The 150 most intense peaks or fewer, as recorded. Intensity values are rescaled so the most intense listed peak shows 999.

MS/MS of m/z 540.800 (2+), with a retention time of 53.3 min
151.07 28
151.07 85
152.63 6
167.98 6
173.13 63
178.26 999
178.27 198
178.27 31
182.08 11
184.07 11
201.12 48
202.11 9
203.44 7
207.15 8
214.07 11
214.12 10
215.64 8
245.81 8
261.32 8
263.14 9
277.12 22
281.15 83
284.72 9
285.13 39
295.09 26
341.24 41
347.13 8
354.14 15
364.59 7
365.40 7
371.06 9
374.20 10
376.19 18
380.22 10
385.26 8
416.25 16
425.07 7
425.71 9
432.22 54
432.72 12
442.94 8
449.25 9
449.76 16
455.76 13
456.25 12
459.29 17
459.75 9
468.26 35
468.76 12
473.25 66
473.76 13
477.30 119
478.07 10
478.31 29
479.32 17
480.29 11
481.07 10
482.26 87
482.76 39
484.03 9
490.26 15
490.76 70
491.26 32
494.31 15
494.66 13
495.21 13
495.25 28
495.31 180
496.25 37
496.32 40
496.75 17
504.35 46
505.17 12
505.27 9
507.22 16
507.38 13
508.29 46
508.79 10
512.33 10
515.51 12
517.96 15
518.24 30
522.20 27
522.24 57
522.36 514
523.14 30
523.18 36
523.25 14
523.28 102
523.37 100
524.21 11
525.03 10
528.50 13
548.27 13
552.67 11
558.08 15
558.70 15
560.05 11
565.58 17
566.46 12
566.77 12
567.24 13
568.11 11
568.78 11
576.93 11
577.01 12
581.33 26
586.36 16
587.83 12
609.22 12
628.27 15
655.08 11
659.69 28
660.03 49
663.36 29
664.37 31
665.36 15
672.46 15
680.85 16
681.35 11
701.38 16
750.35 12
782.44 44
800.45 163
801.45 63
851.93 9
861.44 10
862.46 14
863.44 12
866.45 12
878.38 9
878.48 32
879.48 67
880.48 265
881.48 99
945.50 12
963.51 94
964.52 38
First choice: SLSKLGDVYV
ID confidence: 99%
Modifications: none; Calculated monoisotopic mass: 1079.5863 Da; Bonds covered: 6 of 9; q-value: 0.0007; Measured neutral mass: 1079.585 Da; Residues the ladder does not order: S1-L2, S3-K4, L5-G6
Assigned peaks: 880.48 y8, 800.45 b8, 881.48 y8 M+1, 963.51 b9, 482.26 b9(2+), 281.15 y2, 473.25 b9-H2O(2+), 801.45 b8 M+1, 173.13 a2, 201.12 b2, 782.44 b8-H2O, 482.76 b9(2+) M+1, 964.52 b9 M+1, 495.25 y4, 416.25 b4, 701.38 b7, 586.36 b6, 473.76 b9-H2O(2+) M+1, 945.50 b9-H2O, 380.22 y3, 263.14 y2-H2O

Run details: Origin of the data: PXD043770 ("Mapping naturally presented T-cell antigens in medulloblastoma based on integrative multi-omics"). Derived from Homo sapiens. Experimental condition: material: brain tumor tissue; clinical group: medulloblastoma; extract: HLA class I immunoprecipitation (W6/32). Note that the peptides were measured with no protease digestion. The fragmentation method was CID, and the measurements were made on Orbitrap Fusion Lumos.